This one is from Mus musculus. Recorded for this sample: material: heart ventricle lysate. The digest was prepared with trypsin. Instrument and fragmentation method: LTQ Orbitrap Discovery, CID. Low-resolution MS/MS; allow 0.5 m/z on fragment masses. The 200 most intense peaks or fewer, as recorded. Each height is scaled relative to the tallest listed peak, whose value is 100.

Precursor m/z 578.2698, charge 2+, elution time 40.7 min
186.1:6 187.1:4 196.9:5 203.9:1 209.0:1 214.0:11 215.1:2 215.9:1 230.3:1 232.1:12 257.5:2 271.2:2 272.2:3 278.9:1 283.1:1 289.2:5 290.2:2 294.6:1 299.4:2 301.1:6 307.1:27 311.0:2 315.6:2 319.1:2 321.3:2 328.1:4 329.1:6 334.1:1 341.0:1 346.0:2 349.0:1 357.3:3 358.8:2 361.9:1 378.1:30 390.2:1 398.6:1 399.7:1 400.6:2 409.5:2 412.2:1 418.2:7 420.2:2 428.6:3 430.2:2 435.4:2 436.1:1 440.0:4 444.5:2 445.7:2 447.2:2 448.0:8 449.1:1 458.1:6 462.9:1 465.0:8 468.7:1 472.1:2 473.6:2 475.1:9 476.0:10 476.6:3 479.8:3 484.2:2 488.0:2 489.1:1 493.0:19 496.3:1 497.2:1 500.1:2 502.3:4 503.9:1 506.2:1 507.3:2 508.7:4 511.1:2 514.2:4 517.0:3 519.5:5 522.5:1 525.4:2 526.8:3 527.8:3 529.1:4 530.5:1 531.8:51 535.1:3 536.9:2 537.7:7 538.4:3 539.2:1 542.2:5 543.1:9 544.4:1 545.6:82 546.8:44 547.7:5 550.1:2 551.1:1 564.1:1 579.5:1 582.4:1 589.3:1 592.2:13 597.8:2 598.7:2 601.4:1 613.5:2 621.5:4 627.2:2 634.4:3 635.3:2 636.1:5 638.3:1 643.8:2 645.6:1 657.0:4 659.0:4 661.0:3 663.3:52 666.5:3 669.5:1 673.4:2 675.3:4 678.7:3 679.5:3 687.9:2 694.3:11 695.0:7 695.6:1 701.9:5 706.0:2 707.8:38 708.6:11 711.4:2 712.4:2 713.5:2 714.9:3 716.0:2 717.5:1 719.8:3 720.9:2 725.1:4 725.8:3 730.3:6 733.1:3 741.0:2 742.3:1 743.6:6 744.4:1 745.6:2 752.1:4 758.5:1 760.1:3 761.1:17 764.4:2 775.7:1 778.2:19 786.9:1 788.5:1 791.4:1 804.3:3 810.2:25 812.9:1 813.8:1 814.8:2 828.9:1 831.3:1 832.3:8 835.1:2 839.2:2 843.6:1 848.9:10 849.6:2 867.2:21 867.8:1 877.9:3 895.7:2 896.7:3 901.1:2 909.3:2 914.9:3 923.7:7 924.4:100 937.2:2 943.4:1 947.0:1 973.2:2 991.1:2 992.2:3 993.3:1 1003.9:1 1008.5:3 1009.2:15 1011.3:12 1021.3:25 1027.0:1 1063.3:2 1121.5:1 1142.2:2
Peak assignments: 307.1 [y2], 378.1 [y3], 663.3 [y5], 810.2 [y6], 867.2 [y7], 924.4 [y8], 1011.3 [y9], 232.1 [b2], 493.0 [b5], 592.2 [b6], 778.2 [b7], 1009.2 [b9], 214.0 [b2-H2O], 328.1 [b4-H2O], 475.1 [b5-H2O], 760.1 [b7-H2O], 465.0 [a5]
Peptide candidates:
1. [+57.0215]-SSGGFVWAC[+57.0215]K (confidence 50%)
Precursor neutral mass: 1154.525 Da